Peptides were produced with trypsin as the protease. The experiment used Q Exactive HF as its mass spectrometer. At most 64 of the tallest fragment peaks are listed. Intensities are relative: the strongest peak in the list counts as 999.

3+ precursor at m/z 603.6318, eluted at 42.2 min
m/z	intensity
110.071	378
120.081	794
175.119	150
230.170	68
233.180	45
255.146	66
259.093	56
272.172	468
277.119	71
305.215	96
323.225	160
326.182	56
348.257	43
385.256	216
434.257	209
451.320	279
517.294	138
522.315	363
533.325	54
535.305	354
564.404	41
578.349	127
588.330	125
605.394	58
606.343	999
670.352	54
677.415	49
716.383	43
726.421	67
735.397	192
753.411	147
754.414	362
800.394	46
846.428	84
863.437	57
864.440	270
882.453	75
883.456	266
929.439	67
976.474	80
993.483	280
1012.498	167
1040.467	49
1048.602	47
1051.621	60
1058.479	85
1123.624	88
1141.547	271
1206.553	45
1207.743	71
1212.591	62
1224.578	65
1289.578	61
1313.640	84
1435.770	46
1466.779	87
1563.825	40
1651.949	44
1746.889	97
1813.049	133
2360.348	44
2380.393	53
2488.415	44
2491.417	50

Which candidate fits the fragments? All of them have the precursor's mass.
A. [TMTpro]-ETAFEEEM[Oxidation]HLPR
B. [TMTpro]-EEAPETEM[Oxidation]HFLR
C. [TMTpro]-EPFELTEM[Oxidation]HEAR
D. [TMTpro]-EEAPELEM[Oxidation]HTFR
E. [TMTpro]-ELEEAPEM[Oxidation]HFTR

Candidate A: [TMTpro]-ETAFEEEM[Oxidation]HLPR. Counting the matched b and y ions gives 9 for A, 2 for B, 2 for C, 2 for D and 2 for E.

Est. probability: 0.99
Ion assignments: b3 = 606.343, immonium F = 120.081, y2 = 272.172, immonium H = 110.071, y4 = 522.315, b2 = 535.305, b6-H2O = 993.483, b5-H2O = 864.440, y3 = 385.256, b1 = 434.257, b4-H2O = 735.397, y1 = 175.119, b4 = 753.411, b2-H2O = 517.294, a3 = 578.349, b3-H2O = 588.330, tag ion = 305.215, b5 = 882.453, FE internal = 277.119, y2-NH3 = 255.146, y7-CH4SO = 863.437, EE internal = 259.093